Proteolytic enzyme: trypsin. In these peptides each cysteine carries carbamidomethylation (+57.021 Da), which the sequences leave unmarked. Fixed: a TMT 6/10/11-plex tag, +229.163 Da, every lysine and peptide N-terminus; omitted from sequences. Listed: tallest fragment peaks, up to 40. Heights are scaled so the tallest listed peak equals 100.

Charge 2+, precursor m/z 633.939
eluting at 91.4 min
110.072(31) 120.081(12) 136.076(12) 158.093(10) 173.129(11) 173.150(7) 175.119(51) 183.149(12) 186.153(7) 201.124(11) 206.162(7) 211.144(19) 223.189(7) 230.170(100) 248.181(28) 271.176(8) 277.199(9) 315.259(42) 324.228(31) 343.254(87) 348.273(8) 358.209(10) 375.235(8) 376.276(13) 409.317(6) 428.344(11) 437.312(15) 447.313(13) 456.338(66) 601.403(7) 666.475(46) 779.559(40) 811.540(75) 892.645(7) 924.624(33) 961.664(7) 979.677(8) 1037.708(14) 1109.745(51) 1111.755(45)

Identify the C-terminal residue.
R, that is, arginine.

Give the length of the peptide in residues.
9 residues long.

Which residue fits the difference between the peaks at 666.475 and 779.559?
They sit 113.084 apart, and that matches leucine or isoleucine (L/I) (residue mass 113.084).

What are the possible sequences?
- LLPILISIR: very high

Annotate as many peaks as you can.
158.09 → y1-NH3
173.13 → internal IS-CO
175.12 → y1
183.15 → internal LP-CO
201.12 → internal IS
211.14 → internal LP
230.17 → whole tag
271.18 → y2-NH3
315.26 → a1
324.23 → internal LPI
343.25 → b1
358.21 → y3-NH3
375.24 → y3
428.34 → a2
437.31 → internal LPIL
456.34 → b2
601.40 → y5
666.48 → b4
779.56 → b5
811.54 → y7
892.65 → b6
924.62 → y8
961.66 → b7-H2O
979.68 → b7

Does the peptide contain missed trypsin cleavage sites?
No missed cleavages.

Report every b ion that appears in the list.
b1, b2, b4, b5, b6 and b7.

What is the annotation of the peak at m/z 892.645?
Identity of m/z 892.645: b6 - the first 6 residues (LLPILI), charge 1+.

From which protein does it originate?
Proline--tRNA ligase (proS, Q31LT0), residues 294 to 302 (shared; other genes: 1).